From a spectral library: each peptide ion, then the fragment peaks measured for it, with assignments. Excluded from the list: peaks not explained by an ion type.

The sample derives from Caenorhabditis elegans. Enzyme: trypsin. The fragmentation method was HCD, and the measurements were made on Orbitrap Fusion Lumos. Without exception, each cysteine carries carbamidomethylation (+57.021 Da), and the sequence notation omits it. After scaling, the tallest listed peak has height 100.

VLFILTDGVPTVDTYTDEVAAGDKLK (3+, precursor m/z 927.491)
120.081 [23] F immonium,
129.103 [15] y1-H2O,
136.075 [13] Y immonium,
171.113 [13] internal-VA,
185.165 [47] a2,
187.144 [10] internal-LT-CO,
199.108 [15] internal-PT,
213.160 [100] b2,
215.140 [15] internal-LT,
227.178 [15] internal-IL,
233.165 [44] internal-LF-CO,
261.161 [44] internal-LF,
274.105 [29] internal-TDG,
280.166 [23] internal-VPT-H2O,
298.178 [11] internal-VPT,
360.230 [94] b3,
373.175 [23] internal-TDGV,
374.245 [26] internal-LFI,
387.191 [16] internal-LTDG,
388.289 [16] y3,
413.204 [39] internal-PTVD,
445.318 [20] a4,
473.314 [29] b4,
560.346 [20] y5,
631.383 [21] y6,
702.418 [50] y7,
902.951 [14] y17-H2O^2,
903.451 [34] y17-NH3^2,
911.961 [64] y17^2,
930.534 [23] y9,
1045.557 [30] y10,
1146.606 [39] y11,
1309.660 [29] y12,
1410.717 [29] y13,
1411.720 [31] y13 13C,
1525.753 [33] y14,
1822.906 [54] y17,
1823.901 [95] y17 13C
Reliability: 99%